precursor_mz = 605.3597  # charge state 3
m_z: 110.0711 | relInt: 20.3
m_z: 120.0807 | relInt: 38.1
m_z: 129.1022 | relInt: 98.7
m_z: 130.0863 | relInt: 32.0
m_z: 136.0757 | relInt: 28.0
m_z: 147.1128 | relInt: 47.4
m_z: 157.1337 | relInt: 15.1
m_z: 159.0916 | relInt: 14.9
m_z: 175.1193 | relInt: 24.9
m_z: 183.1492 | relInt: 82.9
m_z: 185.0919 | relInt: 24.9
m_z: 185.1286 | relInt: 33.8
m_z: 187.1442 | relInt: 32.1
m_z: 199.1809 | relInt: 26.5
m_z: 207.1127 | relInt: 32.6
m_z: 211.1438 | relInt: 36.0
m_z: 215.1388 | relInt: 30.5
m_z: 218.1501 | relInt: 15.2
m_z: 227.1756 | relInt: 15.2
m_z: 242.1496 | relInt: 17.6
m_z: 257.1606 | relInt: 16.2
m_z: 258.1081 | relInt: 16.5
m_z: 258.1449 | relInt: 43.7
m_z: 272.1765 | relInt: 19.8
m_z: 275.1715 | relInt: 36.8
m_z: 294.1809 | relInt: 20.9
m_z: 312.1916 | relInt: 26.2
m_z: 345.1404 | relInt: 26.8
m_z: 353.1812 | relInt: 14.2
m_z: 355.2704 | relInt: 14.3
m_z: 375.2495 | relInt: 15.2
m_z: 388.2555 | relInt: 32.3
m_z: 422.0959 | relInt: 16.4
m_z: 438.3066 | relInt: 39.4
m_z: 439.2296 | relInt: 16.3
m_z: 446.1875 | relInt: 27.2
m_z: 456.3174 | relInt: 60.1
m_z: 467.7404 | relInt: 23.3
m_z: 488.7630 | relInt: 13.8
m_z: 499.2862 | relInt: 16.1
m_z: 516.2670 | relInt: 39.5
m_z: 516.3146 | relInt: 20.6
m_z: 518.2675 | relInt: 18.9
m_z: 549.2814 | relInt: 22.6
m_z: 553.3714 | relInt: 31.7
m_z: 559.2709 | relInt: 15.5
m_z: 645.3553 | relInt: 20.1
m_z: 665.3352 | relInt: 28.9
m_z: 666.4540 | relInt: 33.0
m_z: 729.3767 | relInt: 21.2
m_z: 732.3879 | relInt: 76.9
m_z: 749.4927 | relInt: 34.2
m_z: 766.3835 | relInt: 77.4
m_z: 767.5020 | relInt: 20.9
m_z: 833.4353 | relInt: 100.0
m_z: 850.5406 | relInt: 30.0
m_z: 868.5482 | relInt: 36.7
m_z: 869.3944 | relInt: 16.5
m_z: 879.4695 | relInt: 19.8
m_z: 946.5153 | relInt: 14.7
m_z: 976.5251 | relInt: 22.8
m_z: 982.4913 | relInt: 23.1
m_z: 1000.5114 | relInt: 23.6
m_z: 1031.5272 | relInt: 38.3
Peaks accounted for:
| m/z | ion |
|---|---|
| 833.44 | y7 |
| 129.10 | y1-H2O |
| 732.39 | y6 |
| 456.32 | b4 |
| 147.11 | y1 |
| 258.14 | y2-NH3 |
| 438.31 | b4-H2O |
| 275.17 | y2 |
| 868.55 | b8 |
| 749.49 | b7-H2O |
| 666.45 | b6 |
| 388.26 | y3 |
| 130.09 | y1-NH3 |
| 553.37 | b5 |
| 850.54 | b8-H2O |
| 446.19 | internal-TSEQ |
| 345.14 | internal-SEQ |
| 312.19 | internal-LTP |
| 294.18 | internal-LTP-H2O |
| 767.50 | b7 |
| 516.31 | y4 |
| 645.36 | y5 |
| 257.16 | y2-H2O |
| 499.29 | y4-NH3 |
| 375.25 | b7-H2O++ |
| 946.52 | y8 |
| 355.27 | b3 |
Possible peptides: {"KLLTPITTLTSEQIQK": "99%"}
PTMs: none; Molecular formula: C81H144N20O26; Calculated monoisotopic mass: 1813.0561 Da; Precursor error: +0.7 ppm; Share of listed intensity explained: 50%; Taxon: Homo sapiens; Neutral mass: 1813.057 Da

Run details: The sample under study is from Homo sapiens. Experimental condition: clinical group: histologically normal; time: adult; material: urinary bladder; extract: basic reversed-phase peptide fractionation; method: basic reversed-phase fractionation, LTQ Orbitrap Elite; fraction: 23. Fragmentation: HCD.